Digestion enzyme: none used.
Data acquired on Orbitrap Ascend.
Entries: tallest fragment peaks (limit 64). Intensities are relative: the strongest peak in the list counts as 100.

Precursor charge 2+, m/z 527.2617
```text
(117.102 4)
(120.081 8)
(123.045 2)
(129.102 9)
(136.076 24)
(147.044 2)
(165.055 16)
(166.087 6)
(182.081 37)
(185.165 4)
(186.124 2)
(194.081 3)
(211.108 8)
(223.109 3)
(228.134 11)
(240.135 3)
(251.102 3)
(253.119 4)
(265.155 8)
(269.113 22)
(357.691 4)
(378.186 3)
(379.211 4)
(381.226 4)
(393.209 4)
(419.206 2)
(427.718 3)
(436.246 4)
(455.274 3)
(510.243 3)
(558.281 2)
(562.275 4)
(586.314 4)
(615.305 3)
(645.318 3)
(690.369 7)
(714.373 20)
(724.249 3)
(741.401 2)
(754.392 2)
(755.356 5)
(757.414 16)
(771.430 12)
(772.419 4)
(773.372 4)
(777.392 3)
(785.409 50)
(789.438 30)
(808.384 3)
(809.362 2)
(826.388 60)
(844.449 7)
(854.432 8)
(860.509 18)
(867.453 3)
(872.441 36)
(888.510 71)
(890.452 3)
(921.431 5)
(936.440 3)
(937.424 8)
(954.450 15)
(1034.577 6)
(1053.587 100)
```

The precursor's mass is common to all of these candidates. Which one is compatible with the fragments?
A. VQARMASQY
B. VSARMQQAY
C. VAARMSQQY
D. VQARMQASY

Option: D; peptide: VQARMQASY. Totals of matched b and y ions: 9 for A, 4 for B, 4 for C and 13 for D.

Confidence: almost certain
Fragment annotation: 136.08 Imm-Y | 182.08 y1 | 211.11 b2-NH3 | 228.13 b2 | 251.10 y2-H2O | 269.11 y2 | 357.69 b6 2+ | 393.21 b7 2+ | 427.72 b8-H2O 2+ | 455.27 b4 | 586.31 b5 | 714.37 b6 | 755.36 y6 | 757.41 a7 | 785.41 b7 | 808.38 y7-H2O | 809.36 y7-NH3 | 826.39 y7 | 844.45 a8 | 854.43 b8-H2O | 872.44 b8 | 936.44 y8-H2O | 937.42 y8-NH3 | 954.45 y8